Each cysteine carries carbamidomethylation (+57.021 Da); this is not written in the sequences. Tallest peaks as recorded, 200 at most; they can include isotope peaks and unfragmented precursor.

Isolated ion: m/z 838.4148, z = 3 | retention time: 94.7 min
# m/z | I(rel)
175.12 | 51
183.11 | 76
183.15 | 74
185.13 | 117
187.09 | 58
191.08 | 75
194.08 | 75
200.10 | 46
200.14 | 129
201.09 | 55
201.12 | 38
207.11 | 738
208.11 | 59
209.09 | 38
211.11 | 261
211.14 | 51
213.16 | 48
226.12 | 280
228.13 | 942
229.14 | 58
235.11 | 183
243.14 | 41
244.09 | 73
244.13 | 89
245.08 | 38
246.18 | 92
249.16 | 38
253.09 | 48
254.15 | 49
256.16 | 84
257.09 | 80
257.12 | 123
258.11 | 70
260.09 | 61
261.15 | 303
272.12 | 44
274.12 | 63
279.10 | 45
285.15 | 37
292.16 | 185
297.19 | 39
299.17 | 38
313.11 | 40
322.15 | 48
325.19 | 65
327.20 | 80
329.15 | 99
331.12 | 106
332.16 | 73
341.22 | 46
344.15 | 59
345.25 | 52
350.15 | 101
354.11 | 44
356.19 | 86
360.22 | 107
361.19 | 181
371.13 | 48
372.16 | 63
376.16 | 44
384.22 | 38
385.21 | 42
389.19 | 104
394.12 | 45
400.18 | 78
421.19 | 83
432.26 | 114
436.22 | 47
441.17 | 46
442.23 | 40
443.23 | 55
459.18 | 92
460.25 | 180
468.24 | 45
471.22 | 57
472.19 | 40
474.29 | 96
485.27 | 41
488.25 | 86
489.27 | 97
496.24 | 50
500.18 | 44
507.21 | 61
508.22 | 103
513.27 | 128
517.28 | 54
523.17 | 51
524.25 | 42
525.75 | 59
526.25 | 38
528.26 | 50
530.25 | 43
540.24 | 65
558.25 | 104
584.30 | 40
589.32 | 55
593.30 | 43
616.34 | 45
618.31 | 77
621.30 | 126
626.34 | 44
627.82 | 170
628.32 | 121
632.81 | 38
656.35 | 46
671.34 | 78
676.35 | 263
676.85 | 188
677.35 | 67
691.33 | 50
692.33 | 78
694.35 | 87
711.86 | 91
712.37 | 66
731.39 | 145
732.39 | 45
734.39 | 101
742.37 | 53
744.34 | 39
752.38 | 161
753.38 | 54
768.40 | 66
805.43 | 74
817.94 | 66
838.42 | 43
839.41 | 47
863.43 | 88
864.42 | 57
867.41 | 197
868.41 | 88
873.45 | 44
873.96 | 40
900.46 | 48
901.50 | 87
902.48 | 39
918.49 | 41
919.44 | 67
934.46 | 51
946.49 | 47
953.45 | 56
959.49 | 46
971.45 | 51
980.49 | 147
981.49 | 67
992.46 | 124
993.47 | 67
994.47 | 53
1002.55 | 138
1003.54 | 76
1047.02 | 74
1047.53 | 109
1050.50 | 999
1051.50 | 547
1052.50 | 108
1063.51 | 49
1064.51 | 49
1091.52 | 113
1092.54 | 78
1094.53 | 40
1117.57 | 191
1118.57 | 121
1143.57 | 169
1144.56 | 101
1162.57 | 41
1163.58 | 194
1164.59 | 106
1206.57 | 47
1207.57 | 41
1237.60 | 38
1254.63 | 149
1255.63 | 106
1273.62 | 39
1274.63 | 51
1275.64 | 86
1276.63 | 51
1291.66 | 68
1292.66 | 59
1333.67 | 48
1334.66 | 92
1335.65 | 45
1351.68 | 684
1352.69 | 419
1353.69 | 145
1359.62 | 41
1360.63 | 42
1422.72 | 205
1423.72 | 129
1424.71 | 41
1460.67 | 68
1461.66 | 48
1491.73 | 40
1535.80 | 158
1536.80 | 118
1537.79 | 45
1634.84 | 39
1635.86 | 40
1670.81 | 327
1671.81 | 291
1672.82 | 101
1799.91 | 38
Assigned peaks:
207.11 a2
1351.68 y12
1352.69 y12 M+1
261.15 y2
676.35 y12²⁺
1422.72 y13
1117.57 y10
676.85 y12²⁺ M+1
235.11 b2
627.82 y11²⁺
1535.80 y14
1254.63 y11
731.39 y6
1353.69 y12 M+2
1002.55 y9
1423.72 y13 M+1
621.30 int. PHDTGI
257.12 int. GAQ
1118.57 y10 M+1
628.32 y11²⁺ M+1
1536.80 y14 M+1
1091.52 b10
1047.53 y20²⁺ M+1
360.22 y3
331.12 int. SDGA
1255.63 y11 M+1
508.22 b4
350.15 int. PHD
489.27 y4
1334.66 y12-NH3
711.86 y13²⁺
244.13 y2-NH3
901.50 y8
356.19 int. GAQV
421.19 b3
1092.54 b10 M+1
618.31 y5
1047.02 y20²⁺
244.09 int. DGA
677.35 y12²⁺ M+2
768.40 y14²⁺
817.94 y15²⁺
260.09 int. SDG
208.11 a2 M+1
1063.51 a10
1064.51 a10 M+1
1333.67 y12-H2O
341.22 int. QVL
1537.79 y14 M+2
732.39 y6 M+1
873.45 y16-NH3²⁺
1424.71 y13 M+2
873.96 y16-NH3²⁺ M+1
1237.60 y11-NH3
299.17 int. AQV
Putative IDs:
* AYWSDGAQVLAPHDTGIIEEVNK (99%)
PTMs: none | Chemical formula: C112H169N29O37 | Calculated mass: 2512.2234 Da | Precursor mass error: -0.3 ppm | Explained intensity: 36% | Bonds covered: 16 of 22 | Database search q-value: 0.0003

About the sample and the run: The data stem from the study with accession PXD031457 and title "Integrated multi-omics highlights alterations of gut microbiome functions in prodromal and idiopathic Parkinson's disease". Sample details: organism: human gut metagenome; material: feces. Proteins were digested with trypsin. Measurements were performed with Q Exactive HF as the instrument.